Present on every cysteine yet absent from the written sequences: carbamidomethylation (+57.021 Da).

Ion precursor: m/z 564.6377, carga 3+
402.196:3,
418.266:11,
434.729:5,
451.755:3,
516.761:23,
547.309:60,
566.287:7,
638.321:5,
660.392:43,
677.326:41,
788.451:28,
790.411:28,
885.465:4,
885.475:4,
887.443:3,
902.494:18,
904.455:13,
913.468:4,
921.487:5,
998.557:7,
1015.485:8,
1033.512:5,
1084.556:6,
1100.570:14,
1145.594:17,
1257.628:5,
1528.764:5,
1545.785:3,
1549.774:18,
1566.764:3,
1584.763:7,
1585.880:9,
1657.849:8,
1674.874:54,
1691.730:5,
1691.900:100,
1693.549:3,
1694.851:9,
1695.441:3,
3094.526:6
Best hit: KGTDFQLNQLEGK[+86.0368]K (favoured) or KGTDFQLNQLEGKK[+86.0368] (outside chance)
The peaks do not settle the modification site.
Matched peaks, taking the likeliest candidate:
* 1691.90 = p+
* 547.31 = y4+
* 660.39 = y5+
* 677.33 = b6+
* 790.41 = b7+
* 788.45 = y6+
* 516.76 = b9++
* 902.49 = y7+
* 1145.59 = b10+
* 904.46 = b8+
* 418.27 = y3+
* 1015.49 = b9-NH3+
* 998.56 = y8-NH3+
* 1528.76 = b13-NH3+
* 885.47 = y7-NH3+
* 451.76 = y7++
* 402.20 = b4+
* 1545.79 = b13+

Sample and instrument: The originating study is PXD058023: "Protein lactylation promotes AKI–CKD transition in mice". Source species: Mus musculus. Sample details: material: kidney. The proteins were cleaved with trypsin. The spectra were recorded on timsTOF Pro. The software merged each recognised isotope cluster into one peak at charge 1.